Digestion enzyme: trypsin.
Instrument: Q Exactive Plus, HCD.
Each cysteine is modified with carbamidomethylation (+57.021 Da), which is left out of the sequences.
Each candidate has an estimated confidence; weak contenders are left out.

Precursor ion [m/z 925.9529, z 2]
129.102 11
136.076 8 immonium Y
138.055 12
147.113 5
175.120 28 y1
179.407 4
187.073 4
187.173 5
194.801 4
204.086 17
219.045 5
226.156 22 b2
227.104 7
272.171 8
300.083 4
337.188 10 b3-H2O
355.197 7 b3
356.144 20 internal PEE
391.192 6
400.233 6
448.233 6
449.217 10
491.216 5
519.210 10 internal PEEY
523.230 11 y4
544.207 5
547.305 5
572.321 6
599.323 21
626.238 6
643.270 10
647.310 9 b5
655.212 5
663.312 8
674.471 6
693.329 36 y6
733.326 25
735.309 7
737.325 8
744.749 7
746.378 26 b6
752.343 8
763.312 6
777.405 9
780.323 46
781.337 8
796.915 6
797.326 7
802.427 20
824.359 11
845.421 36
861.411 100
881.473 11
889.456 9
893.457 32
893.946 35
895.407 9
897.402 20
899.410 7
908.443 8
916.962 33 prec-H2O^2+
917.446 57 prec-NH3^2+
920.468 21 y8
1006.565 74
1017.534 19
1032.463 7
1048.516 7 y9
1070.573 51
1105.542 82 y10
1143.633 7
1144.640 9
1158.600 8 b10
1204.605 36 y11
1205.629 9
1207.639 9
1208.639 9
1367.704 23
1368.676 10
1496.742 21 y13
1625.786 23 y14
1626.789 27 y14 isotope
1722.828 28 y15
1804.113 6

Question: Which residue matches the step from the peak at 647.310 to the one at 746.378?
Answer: The spacing comes out at 99.068. That corresponds to valine (V), residue mass 99.068.

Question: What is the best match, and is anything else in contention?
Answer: {"KPEEYVGQNIGLSTCR": "confident"}

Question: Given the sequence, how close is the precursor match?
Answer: The calculated value is m/z 925.9569, and the resulting error is -4.3 ppm.

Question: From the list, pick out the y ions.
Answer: y1, y4, y6, y8, y9, y10, y11, y13, y14 and y15.